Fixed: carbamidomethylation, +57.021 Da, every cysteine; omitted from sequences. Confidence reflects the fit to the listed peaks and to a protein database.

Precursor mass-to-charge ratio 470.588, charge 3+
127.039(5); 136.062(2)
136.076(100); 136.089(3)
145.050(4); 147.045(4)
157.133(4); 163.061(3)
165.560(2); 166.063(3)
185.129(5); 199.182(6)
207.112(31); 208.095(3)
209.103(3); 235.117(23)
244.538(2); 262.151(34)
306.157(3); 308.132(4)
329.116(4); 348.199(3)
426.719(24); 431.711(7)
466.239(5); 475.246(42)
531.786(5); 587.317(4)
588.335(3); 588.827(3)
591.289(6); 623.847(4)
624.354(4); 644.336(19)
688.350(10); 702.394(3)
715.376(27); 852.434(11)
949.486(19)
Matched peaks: immonium Y 136.076; y9^2 475.246; y2 262.151; a2 207.112; y7 715.376; y8^2 426.719; y9 949.486; y6 644.336; y8 852.434; internal AI 185.129; y10^2 531.786; y9-H2O^2 466.239; internal AI-CO 157.133; y12^2 isotope 624.354; y12^2 623.847; y5 587.317; y11^2 588.335; internal HA 209.103; internal PHA 306.157; b6^2 348.199
Matches: {"YAILPHAGPLDSR": "high, 99%"}
Formula: C64H100N18O18
Theoretical neutral mass: 1408.7463 Da
Intensity explained: 78%
Bonds covered: 9 of 12
Protein match: Alpha-mannosidase (AO090005001458, Q2UPY6)
Organism: Aspergillus oryzae
Neutral mass: 1408.742 Da
Order not shown by the fragments: P9-D11, S12-R13

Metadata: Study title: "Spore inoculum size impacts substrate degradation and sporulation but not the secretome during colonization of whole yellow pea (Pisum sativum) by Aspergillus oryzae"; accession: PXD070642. Species listed for the study: Lathyrus oleraceus and Aspergillus oryzae RIB40. Conditions of this sample: material: aqueous extract of colonized pea; time: 7 days; medium: whole yellow pea (solid-state fermentation). The proteins had been digested by trypsin. MS used: Orbitrap Exploris 480.